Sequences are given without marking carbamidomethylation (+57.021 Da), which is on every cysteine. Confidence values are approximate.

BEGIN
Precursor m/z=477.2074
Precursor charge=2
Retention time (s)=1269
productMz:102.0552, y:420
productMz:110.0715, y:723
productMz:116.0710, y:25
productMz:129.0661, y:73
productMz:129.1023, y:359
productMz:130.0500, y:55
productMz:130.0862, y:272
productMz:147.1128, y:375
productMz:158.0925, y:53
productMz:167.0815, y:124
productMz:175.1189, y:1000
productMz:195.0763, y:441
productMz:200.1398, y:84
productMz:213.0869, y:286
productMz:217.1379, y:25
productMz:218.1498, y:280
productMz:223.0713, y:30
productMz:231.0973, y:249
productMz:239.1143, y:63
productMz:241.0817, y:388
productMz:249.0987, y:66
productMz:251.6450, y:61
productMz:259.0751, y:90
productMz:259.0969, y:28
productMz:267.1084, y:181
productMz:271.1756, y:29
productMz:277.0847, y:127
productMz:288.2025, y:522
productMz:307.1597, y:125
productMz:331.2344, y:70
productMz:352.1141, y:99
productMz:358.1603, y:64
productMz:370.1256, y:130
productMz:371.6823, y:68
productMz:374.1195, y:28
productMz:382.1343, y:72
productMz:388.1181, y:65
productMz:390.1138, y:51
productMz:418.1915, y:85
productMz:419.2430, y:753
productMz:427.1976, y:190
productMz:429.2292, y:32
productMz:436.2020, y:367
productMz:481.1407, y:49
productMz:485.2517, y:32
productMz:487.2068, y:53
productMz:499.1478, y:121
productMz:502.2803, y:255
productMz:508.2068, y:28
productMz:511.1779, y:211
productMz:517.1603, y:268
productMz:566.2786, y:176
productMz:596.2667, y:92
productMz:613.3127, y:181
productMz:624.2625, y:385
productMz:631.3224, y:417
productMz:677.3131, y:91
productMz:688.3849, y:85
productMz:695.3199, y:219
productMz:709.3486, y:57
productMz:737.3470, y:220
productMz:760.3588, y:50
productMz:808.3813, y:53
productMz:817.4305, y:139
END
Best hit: EEEM[+15.9949]MIR, confident
Formula: C37H64N10O15S2; Theoretical neutral mass: 952.3994 Da; Precursor error: +0.9 ppm; Explained intensity: 42%; Protein: Splicing factor, proline- and glutamine-rich (Sfpq, Q8VIJ6); Location: 567-573; Taxon: Mus musculus; Residues whose order the peaks leave open: none
Fragment ions: 175.1189: y1, 288.2025: y2, 419.2430: y3, 566.2786: y4, 695.3199: y5, 158.0925: y1-NH3, 271.1756: y2-NH3, 502.2803: y4-CH4SO, 631.3224: y5-CH4SO, 677.3131: y5-H2O, 241.0817: b2-H2O, 370.1256: b3-H2O, 517.1603: b4-H2O, 102.0552: a1, 231.0973: a2
Likely interfering peptide: HEDELLAK, 2+, precursor 477.75. Ions: 147.1128: y1, 218.1498: y2, 267.1084: b2, 331.2344: y3, 382.1343: b3, 511.1779: b4, 624.2625: b5, 688.3849: y6, 737.3470: b6, 808.3813: b7, 817.4305: y7

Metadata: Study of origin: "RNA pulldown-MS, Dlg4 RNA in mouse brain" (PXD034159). Taxonomy: Mus musculus. Conditions of this sample: material: brain lysate; extract: RNA pulldown eluate (biotin elution). The digestion used trypsin. The peptides were measured on Q Exactive HF.